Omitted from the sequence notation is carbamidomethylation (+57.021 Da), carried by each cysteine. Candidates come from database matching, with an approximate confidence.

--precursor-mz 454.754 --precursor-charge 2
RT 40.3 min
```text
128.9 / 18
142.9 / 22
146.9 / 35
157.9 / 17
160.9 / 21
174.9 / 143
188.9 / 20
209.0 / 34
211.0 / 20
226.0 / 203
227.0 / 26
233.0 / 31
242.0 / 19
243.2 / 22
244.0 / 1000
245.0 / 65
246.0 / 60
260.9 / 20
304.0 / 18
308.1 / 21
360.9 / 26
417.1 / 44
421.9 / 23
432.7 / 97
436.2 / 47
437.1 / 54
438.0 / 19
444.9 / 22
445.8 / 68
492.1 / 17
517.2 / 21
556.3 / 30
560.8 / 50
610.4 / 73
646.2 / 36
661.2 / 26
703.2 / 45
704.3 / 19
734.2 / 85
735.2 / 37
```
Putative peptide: TSFRLER, 60%
Measured neutral mass: 907.493 Da
Ions assigned: y1 at 174.9; y2 at 304.0; y3 at 417.1; b4 at 492.1; b6 at 734.2; y4-NH3 at 556.3; y5-NH3 at 703.2; a2 at 160.9; a3 at 308.1; p-H2O++ at 445.8; y5-NH3 M+1 at 704.3; b6 M+1 at 735.2

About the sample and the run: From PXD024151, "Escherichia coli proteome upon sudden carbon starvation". Taxonomy: Escherichia coli. The study compares the proteome of Escherichia coli in exponential growth in LB with cells that were suddenly shifted to carbon-free M9 salts for 4 hours. Each condition has two biological replicates, analysed label-free. Conditions of this sample: material: cells. Digested with trypsin. For these measurements the instrument was LTQ Orbitrap Elite and fragmentation was done by CID. MS2 resolution: low (0.5 m/z tolerance).